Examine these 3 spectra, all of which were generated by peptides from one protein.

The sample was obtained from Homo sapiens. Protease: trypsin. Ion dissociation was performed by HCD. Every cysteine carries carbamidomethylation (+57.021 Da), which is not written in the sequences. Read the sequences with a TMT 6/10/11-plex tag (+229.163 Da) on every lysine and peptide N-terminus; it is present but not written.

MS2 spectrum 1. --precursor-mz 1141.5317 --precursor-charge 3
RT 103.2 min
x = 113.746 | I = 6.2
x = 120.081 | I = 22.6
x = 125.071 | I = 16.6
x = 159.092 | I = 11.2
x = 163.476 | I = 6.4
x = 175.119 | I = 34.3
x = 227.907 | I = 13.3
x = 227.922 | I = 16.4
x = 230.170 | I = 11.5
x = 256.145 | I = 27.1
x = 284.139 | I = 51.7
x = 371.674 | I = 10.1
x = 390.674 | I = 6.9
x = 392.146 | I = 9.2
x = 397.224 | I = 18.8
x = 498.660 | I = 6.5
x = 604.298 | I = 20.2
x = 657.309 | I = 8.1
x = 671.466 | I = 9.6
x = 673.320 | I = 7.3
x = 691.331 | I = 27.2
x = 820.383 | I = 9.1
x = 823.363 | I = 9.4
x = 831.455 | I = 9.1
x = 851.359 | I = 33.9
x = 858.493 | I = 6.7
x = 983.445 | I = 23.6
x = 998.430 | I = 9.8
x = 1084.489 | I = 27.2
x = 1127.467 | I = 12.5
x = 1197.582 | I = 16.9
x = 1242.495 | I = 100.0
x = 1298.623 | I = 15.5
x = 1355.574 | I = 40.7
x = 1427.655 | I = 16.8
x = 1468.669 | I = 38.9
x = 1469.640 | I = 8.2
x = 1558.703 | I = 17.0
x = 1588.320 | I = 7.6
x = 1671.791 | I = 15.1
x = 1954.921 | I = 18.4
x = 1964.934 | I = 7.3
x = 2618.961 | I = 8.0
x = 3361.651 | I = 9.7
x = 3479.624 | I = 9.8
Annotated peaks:
ion	m/z
immonium F	120.081
immonium W	159.092
y1+	175.119
tag ion	230.170
internal PW-CO	256.145
internal PW	284.139
internal FED	392.146
internal LPW	397.224
b4+	604.298
internal PWLME	657.309
b5-H2O+	673.320
b5+	691.331
y7+	820.383
a6+	823.363
b6+	851.359
y8+	983.445
b7+	998.430
y9+	1084.489
b8+	1127.467
y10+	1197.582
b9+	1242.495
y11+	1298.623
b10+	1355.574
y12+	1427.655
b11+	1468.669
y13+	1558.703
y14+	1671.791
y16+	1954.921
Candidates:
  GMGESCFEDLLPWLMETLTYEQSSVDR | 0.99

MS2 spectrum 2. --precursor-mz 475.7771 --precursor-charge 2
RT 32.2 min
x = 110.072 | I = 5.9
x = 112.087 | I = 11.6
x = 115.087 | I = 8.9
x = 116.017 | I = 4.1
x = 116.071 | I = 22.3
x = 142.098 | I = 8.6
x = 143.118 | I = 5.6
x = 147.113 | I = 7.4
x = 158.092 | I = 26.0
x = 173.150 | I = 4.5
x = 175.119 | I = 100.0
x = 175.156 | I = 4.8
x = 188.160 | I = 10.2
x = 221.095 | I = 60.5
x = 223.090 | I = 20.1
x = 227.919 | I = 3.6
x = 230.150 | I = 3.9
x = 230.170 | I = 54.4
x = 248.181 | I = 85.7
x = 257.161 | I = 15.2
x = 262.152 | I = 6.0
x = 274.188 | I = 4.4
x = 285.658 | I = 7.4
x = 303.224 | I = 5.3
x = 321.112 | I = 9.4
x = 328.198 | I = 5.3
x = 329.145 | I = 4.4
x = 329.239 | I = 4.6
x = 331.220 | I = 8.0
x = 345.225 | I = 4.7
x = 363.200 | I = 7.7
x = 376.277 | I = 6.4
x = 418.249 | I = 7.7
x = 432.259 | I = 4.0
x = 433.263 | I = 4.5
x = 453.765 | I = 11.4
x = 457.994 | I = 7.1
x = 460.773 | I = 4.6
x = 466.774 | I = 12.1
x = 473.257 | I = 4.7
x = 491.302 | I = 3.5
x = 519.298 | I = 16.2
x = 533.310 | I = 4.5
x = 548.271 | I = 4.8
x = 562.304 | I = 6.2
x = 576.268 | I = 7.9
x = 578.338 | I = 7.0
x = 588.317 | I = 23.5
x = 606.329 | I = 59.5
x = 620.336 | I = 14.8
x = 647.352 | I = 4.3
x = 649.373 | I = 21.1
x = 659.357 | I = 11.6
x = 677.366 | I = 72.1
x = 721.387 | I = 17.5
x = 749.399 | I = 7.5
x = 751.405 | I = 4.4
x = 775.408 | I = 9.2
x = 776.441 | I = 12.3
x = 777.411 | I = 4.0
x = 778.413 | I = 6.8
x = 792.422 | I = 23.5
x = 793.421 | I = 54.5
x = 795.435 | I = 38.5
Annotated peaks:
ion	m/z
immonium R-NH3	112.087
y1-NH3+	158.092
y1+	175.119
tag ion	230.170
y2-NH3+	257.161
y2+	274.188
a1+	303.224
y3-NH3+	328.198
b1+	331.220
y3+	345.225
b2+	418.249
y4+	432.259
p-H2O++	466.774
a3+	491.302
b3+	519.298
y5+	533.310
a4+	578.338
b4-H2O+	588.317
b4+	606.329
y6+	620.336
a5+	649.373
b5-H2O+	659.357
b5+	677.366
b6+	776.441
Candidates:
  TSTSAVR | 0.99

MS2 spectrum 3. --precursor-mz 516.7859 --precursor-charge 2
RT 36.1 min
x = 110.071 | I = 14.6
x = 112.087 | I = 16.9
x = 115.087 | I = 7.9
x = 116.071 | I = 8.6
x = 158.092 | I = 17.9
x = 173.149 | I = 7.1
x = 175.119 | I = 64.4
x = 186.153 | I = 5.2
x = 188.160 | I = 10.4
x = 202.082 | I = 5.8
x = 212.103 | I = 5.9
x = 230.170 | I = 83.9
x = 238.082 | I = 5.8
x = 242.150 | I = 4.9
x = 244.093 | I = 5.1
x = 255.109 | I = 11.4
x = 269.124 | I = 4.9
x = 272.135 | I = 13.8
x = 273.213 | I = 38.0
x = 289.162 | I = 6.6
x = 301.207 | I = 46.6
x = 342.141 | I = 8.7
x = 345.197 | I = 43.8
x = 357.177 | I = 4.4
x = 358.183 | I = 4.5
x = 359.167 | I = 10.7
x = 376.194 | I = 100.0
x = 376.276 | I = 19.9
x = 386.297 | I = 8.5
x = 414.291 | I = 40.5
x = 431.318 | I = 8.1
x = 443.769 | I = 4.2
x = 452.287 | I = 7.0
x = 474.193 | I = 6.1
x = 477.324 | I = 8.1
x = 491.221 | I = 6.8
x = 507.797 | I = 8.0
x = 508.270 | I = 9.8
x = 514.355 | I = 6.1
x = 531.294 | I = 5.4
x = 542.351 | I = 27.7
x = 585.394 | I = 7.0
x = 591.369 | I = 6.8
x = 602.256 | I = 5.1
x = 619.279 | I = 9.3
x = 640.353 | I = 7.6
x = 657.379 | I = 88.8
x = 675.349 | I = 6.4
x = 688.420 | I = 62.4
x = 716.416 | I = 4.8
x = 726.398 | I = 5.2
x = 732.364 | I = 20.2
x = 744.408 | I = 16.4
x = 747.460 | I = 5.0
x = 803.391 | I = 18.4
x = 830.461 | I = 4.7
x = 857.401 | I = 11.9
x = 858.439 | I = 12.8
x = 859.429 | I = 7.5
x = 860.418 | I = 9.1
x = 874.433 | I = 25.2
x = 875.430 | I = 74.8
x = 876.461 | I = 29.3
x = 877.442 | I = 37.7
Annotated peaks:
ion	m/z
immonium R-NH3	112.087
y1-NH3+	158.092
y1+	175.119
internal SN	202.082
tag ion	230.170
internal LQ	242.150
internal QD	244.093
y2-NH3+	272.135
a1+	273.213
y2+	289.162
b1+	301.207
internal LQD	357.177
y3-H2O+	358.183
y3-NH3+	359.167
y3+	376.194
a2+	386.297
b2+	414.291
y4-NH3+	474.193
y4+	491.221
p-NH3++	508.270
a3+	514.355
b3+	542.351
y5-NH3+	602.256
y5+	619.279
b4-NH3+	640.353
b4+	657.379
a5+	716.416
b5-H2O+	726.398
y6+	732.364
b5+	744.408
Candidates:
  ALQDSNR | 0.99

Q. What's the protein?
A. Stalled ribosome sensor GCN1 (GCN1, Q92616).